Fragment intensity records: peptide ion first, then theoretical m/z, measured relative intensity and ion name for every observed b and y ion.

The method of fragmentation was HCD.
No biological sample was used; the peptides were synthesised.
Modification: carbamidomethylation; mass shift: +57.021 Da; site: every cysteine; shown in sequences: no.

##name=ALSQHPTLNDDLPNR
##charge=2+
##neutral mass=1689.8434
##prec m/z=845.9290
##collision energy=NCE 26
m/e|Height %|assignment
185.1284|3|b2
386.2146|8|y3
400.2191|4|b4
499.2987|30|y4
537.2780|46|b5
646.3231|15|y11²⁺
701.8517|7|b13²⁺
753.8684|16|y13²⁺
810.4105|3|y14²⁺
843.3955|6|y7
1077.5323|7|b10
1154.5801|100|y10
1192.5593|17|b11
1291.6389|6|y11
1305.6433|8|b12

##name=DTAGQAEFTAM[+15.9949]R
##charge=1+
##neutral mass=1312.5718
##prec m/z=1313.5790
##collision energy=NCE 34
m/e|Height %|assignment
175.1190|100|y1
345.1405|9|b4
473.1991|22|b5
544.2361|34|b6
641.3076|16|y5
673.2787|38|b7
820.3472|27|b8
921.3948|14|b9
992.4319|10|b10
1198.5521|34|y11

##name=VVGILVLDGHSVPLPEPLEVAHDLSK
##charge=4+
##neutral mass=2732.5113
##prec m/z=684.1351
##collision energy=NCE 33
m/e|Height %|assignment
147.1128|7|y1
199.1441|49|b2
234.1448|5|y2
256.1656|34|b3
347.2289|6|y3
369.2496|10|b4
385.2138|1|y7²⁺
449.7351|2|y8²⁺
462.2558|5|y4
482.3337|4|b5
506.2771|4|y9²⁺
545.8164|5|b11²⁺
554.8035|100|y10²⁺
599.3148|16|y5
619.3248|3|y11²⁺
667.8512|48|y12²⁺
670.3519|17|y6
718.3794|3|y20³⁺
724.3932|4|y13²⁺
751.4022|6|y21³⁺
769.4203|16|y7
772.9196|10|y14²⁺
789.0969|10|y22³⁺
822.4538|10|y15²⁺
845.7988|5|y24³⁺
898.4629|22|y8
1011.5469|7|y9
1020.5234|2|y19²⁺
1032.5906|8|b20²⁺
1077.0656|5|y20²⁺
1090.6255|9|b11
1108.5997|58|y10
1126.5997|4|y21²⁺
1183.1417|3|y22²⁺
1237.6423|6|y11
1334.6951|24|y12
1544.8319|5|y14

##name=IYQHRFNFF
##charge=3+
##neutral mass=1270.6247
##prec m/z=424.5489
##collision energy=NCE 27
m/e|Height %|assignment
166.0863|100|y1
277.1547|2|b2
313.1547|2|y2
349.6903|1|b5²⁺
405.2133|1|b3
423.2245|1|b6²⁺
434.2166|1|y6²⁺
480.2459|17|b7²⁺
553.7802|5|b8²⁺
574.2660|1|y4
579.7776|4|y8²⁺
730.3671|1|y5
867.4260|2|y6
959.4846|2|b7

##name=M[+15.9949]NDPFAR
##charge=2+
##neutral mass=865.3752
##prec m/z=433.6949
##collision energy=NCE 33
m/e|Height %|assignment
175.1190|12|y1
245.6423|10|y4²⁺
246.1561|9|y2
262.0856|10|b2
303.1557|1|y5²⁺
377.1125|5|b3
393.2245|12|y3
490.2773|100|y4
605.3042|9|y5
719.3471|7|y6

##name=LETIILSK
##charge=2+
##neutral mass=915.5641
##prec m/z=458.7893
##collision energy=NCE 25
m/e|Height %|assignment
147.1128|2|y1
234.1448|9|y2
243.1339|63|b2
287.2021|1|y5²⁺
337.7260|2|y6²⁺
344.1816|7|b3
347.2289|11|y3
402.2473|1|y7²⁺
457.2657|3|b4
460.3130|15|y4
570.3497|1|b5
573.3970|11|y5
674.4447|100|y6
683.4338|1|b6
770.4658|1|b7
803.4873|22|y7

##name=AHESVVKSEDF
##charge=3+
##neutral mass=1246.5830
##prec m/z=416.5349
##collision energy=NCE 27
m/e|Height %|assignment
166.0863|100|y1
209.1033|18|b2
338.1459|10|b3
425.1779|10|b4
484.2458|4|b9²⁺
524.2463|14|b5
541.7593|19|b10²⁺
623.3148|7|b6
625.2828|8|y5
724.3512|3|y6

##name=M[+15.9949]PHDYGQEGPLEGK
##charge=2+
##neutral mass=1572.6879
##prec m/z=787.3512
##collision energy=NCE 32
m/e|Height %|assignment
147.1128|6|y1
204.1343|55|y2
333.1768|21|y3
382.1544|11|b3
516.1980|6|b9²⁺
543.3137|10|y5
600.3351|22|y6
665.3071|100|y12²⁺
713.8335|9|y13²⁺
729.3777|8|y7
914.4578|17|y9
1031.3887|19|b9
1077.5211|21|y10
1192.5481|26|y11
1329.6069|13|y12

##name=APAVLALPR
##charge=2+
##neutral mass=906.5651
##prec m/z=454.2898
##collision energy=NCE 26
m/e|Height %|assignment
169.0972|33|b2
175.1190|1|y1
240.1343|31|b3
272.1717|8|y2
285.1921|2|y5²⁺
334.7263|1|y6²⁺
339.2027|30|b4
370.2449|1|y7²⁺
385.2558|15|y3
418.7713|94|y8²⁺
452.2867|16|b5
456.2929|59|y4
523.3239|5|b6
569.3770|100|y5
636.4079|2|b7
668.4454|41|y6
739.4825|61|y7
836.5353|4|y8

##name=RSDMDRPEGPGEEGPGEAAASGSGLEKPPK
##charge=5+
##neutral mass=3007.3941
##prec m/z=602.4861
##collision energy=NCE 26
m/e|Height %|assignment
147.1128|11|y1
171.1128|5|y3²⁺
244.1404|4|b2
244.1656|14|y2
341.2183|62|y3
359.1674|10|b3
381.1716|7|b6²⁺
381.1733|7|b10³⁺
384.7343|7|y7²⁺
400.1805|4|b11³⁺
404.8909|2|y13³⁺
428.2504|6|y8²⁺
443.1947|4|b12³⁺
456.7611|17|y9²⁺
469.3133|14|y4
486.2089|3|b13³⁺
494.2193|14|b8²⁺
499.2632|53|y16³⁺
500.2771|53|y10²⁺
518.2704|14|y17³⁺
522.7300|31|b9²⁺
535.7957|42|y11²⁺
571.3142|42|y12²⁺
598.3559|10|y5
599.7671|36|b11²⁺
605.2348|9|b5
606.8328|44|y13²⁺
623.3059|3|y20³⁺
664.2884|87|b12²⁺
671.3541|13|y14²⁺
699.8648|27|y15²⁺
728.8097|40|b13²⁺
748.3912|18|y16²⁺
757.3204|100|b14²⁺
768.4614|8|y7
776.9019|12|y17²⁺
834.3575|19|b16²⁺
898.8788|11|b17²⁺
912.5149|10|y9
934.3974|5|b18²⁺
999.5469|10|y10
1070.5841|7|y11

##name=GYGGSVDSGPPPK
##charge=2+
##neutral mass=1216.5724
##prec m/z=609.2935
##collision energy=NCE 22
m/e|Height %|assignment
147.1128|2|y1
221.0921|52|b2
244.1656|11|y2
278.1135|21|b3
335.1350|14|b4
341.2183|11|y3
398.7136|1|y8²⁺
422.1670|15|b5
438.2711|15|y4
442.2296|4|y9²⁺
470.7404|4|y10²⁺
495.2926|14|y5
499.2511|64|y11²⁺
521.2354|12|b6
580.7828|14|y12²⁺
582.3246|19|y6
636.2624|6|b7
697.3515|61|y7
723.2944|3|b8
780.3159|5|b9
796.4199|34|y8
877.3687|3|b10
883.4520|23|y9
940.4734|25|y10
974.4214|3|b11
997.4949|100|y11
1071.4741|1|b12

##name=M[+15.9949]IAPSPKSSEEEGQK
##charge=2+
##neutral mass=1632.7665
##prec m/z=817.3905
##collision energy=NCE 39
m/e|Height %|assignment
147.1128|28|y1
261.1267|100|b2
275.1714|8|y2
332.1638|76|b3
461.2354|23|y4
511.2435|8|y9²⁺
559.7698|23|y10²⁺
590.2780|19|y5
603.2858|10|y11²⁺
651.8123|11|y12²⁺
687.3308|12|y13²⁺
719.3206|9|y6
806.3527|22|y7
893.3847|57|y8
1021.4796|14|y9
1118.5323|52|y10
1205.5645|20|y11
1302.5883|34|b12
1302.6172|34|y12
1373.6543|10|y13

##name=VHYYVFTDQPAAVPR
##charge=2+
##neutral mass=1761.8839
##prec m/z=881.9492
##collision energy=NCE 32
m/e|Height %|assignment
175.1190|4|y1
237.1346|100|b2
272.1717|13|y2
371.2401|4|y3
400.1979|67|b3
442.2773|2|y4
513.3143|2|y5
563.2612|21|b4
610.3671|15|y6
662.3297|12|b5
738.4257|38|y7
809.3981|4|b6
832.4150|6|y14²⁺
853.4526|8|y8
954.5003|16|y9
1025.4727|1|b8
1101.5687|44|y10
1153.5312|2|b9
1200.6372|23|y11
1363.7004|38|y12
1392.6583|2|b12
1526.7638|43|y13

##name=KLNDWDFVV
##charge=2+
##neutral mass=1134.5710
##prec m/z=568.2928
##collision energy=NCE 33
m/e|Height %|assignment
118.0863|48|y1
217.1547|17|y2
471.2562|10|b4
657.3355|7|b5
772.3624|100|b6
919.4308|92|b7
1018.4993|20|b8